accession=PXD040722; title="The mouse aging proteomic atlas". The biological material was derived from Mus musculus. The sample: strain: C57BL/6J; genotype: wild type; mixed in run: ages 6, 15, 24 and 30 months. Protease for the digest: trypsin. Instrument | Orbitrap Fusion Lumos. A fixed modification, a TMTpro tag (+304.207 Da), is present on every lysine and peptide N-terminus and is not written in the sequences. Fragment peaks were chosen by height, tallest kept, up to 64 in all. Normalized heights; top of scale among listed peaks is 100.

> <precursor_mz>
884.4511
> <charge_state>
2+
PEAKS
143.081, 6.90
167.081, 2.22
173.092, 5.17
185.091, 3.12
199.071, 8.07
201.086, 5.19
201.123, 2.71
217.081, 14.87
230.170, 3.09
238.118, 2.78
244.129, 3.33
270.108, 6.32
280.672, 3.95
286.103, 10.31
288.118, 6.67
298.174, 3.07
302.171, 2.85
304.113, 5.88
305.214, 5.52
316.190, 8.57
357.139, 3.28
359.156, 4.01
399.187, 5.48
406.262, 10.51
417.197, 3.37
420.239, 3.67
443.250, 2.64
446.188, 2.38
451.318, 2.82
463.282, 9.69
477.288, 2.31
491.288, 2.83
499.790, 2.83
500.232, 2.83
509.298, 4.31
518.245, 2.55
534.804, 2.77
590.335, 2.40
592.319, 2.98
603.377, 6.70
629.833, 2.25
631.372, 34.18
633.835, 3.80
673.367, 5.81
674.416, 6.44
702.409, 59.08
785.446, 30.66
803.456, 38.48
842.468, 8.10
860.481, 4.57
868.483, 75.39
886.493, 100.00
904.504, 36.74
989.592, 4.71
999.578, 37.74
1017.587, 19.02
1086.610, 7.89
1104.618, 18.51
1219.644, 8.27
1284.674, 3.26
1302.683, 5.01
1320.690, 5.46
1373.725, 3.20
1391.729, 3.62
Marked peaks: b1 +T at 406.262, b2 +G at 463.282, b4 +PA at 631.372, b5 +A at 702.409, b6 +T at 803.456, b7 +T at 904.504, b8 +L at 1017.587, b9 +S at 1104.618, b10 +D at 1219.644, b11 +T at 1320.690, b12 +A at 1391.729, y2-H2O at 217.081, y3-H2O at 288.118, y4-H2O at 359.156, b6-H2O at 785.446, b7-H2O at 886.493, b8-H2O at 999.578, b9-H2O at 1086.610, b11-H2O at 1302.683, b12-H2O at 1373.725, a4 at 603.377, a5 at 674.416, a8 at 989.592, int(AA) at 143.081, int(AT) at 173.092, int(AE) at 201.086, int(LS) at 201.123, int(AAT) at 244.129, int(SDT-H2O) at 286.103, int(TLS) at 302.171, int(SDT) at 304.113, int(TLSD) at 417.197, whole tag at 305.214
Peptide matches:
1) TGPAATTLSDTAAAES (99%)
PTMs: only the fixed ones; Elemental formula: C67[13C]7H123N17[15N]2O30; Monoisotopic mass: 1766.8859 Da; Intensity explained: 73%; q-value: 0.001; Protein: Protein disulfide-isomerase (P4hb, P09103); Neutral mass: 1766.888 Da; Cleavage: one end was not made by the enzyme